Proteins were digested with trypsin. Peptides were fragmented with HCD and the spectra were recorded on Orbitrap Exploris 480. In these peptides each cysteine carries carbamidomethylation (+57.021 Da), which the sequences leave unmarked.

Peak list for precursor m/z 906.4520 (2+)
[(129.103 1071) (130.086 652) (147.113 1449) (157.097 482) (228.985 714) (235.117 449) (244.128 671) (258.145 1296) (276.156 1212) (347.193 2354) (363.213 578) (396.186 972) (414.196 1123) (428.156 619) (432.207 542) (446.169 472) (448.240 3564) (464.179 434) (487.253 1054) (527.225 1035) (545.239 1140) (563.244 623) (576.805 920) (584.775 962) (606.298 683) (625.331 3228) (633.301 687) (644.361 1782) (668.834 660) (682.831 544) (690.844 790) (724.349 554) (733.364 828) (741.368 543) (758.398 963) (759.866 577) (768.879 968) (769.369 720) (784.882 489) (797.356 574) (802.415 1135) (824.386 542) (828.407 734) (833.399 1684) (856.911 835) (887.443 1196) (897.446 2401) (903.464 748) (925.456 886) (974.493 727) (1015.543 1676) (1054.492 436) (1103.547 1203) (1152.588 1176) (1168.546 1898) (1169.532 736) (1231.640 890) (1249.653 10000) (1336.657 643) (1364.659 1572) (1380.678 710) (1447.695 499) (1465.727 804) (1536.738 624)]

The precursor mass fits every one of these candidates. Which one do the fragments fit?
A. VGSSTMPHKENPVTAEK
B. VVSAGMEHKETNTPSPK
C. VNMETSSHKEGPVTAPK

A, sequence VGSSTMPHKENPVTAEK. Matched fragment ions of the b and y series: 35 for A, 5 for B and 4 for C.

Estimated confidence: firm
Fragment assignments: 129.10 is a2; 130.09 is y1-17; 147.11 is y1; 157.10 is b2; 235.12 is int(PH); 244.13 is b3; 258.15 is y2-18; 276.16 is y2; 347.19 is y3; 363.21 is int(PHK); 414.20 is b5-18; 432.21 is b5; 448.24 is y4; 545.24 is b6-18; 563.24 is b6; 576.81 is y10^2+; 584.78 is b11^2+; 606.30 is int(PHKEN); 625.33 is y11^2+; 633.30 is b12^2+; 644.36 is y6; 682.83 is b13^2+; 690.84 is y12^2+; 724.35 is b14-18^2+; 733.36 is b14^2+; 741.37 is y13^2+; 758.40 is y7; 759.87 is b15-18^2+; 768.88 is b15^2+; 769.37 is a8; 784.88 is y14^2+; 797.36 is b8; 824.39 is b16-18^2+; 828.41 is y15^2+; 833.40 is b16^2+; 856.91 is y16^2+; 887.44 is y8; 897.45 is prec-18^2+; 925.46 is b9; 1015.54 is y9; 1054.49 is b10; 1152.59 is y10; 1168.55 is b11; 1231.64 is y11-18; 1249.65 is y11; 1364.66 is b13; 1380.68 is y12; 1447.70 is b14-18; 1465.73 is b14; 1536.74 is b15